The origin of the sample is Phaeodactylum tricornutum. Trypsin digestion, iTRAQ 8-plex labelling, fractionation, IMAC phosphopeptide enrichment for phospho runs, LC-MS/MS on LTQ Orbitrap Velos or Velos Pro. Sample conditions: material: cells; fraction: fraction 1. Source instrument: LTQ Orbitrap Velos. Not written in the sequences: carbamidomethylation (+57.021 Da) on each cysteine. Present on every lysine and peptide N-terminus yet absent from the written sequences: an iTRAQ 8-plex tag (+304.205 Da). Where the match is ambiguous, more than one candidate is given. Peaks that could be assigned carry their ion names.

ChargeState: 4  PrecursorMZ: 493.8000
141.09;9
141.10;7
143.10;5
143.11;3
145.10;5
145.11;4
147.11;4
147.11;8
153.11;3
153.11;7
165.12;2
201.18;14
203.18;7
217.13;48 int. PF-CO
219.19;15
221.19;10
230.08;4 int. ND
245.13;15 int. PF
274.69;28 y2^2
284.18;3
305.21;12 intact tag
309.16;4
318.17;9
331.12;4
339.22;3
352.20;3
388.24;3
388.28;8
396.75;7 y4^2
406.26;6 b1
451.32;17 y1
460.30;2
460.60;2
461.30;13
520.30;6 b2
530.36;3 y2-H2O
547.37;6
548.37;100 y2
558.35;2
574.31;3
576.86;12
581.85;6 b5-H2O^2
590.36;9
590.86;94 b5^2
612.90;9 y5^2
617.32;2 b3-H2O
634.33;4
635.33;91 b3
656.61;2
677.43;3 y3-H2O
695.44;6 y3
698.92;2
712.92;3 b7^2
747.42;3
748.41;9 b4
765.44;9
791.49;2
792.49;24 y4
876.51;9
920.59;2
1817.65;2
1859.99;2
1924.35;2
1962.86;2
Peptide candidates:
1) TNDIKPFPK (prob. 99%)
Mass error: -10.7 ppm
Backbone bonds with an ion: 8 of 8